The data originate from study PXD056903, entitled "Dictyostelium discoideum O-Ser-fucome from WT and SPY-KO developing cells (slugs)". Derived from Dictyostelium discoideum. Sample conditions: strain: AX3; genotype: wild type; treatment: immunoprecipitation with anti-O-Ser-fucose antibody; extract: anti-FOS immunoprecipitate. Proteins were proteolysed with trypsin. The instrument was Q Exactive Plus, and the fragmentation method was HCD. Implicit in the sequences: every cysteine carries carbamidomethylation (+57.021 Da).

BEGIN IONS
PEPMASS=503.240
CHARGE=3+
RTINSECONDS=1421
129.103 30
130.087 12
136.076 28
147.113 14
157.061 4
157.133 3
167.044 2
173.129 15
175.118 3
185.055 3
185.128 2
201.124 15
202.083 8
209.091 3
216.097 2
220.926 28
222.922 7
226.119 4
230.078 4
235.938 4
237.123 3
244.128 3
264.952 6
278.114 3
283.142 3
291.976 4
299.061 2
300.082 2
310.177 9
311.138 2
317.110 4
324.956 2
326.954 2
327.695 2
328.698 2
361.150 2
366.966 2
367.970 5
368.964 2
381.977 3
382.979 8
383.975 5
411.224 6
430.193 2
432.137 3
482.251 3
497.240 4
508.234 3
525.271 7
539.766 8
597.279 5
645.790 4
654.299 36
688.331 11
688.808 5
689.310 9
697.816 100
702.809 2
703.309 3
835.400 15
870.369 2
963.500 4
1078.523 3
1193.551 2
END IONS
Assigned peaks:
147.113 → y1+ +K
310.177 → y2+ +Y
411.224 → y3+ +T
525.271 → y4+ +N
688.331 → y5+ +Y
835.400 → y6+ +F
963.500 → y7+ +K
482.251 → y7++
1078.523 → y8+ +D
539.766 → y8++
1193.551 → y9+ +D
597.279 → y9++
654.299 → y10++ +N
697.816 → y11++ +S
201.124 → b2+ +IS
430.193 → b4+ +ND
129.103 → y1-H2O+
130.087 → y1-NH3+
645.790 → y10-NH3++
688.808 → y11-H2O++
689.310 → y11-NH3++
173.129 → a2+
497.240 → precursor-H2O+++
202.083 → int. SN
216.097 → int. NT
230.078 → int. ND
244.128 → int. DK
278.114 → int. YN
283.142 → int. FY-CO
311.138 → int. FY
317.110 → int. SND
432.137 → int. SNDD
136.076 → immonium Y
First choice: ISNDDKFYNTYK
Assignment confidence: secure, 99%
PTMs: none
Formula: C68H98N16O23
Monoisotopic mass: 1506.6991 Da
Explained intensity: 75%
Bonds covered: 11 of 11
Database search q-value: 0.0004
Protein's organism: Dictyostelium discoideum
Neutral mass: 1506.698 Da
Residues the ladder does not order: none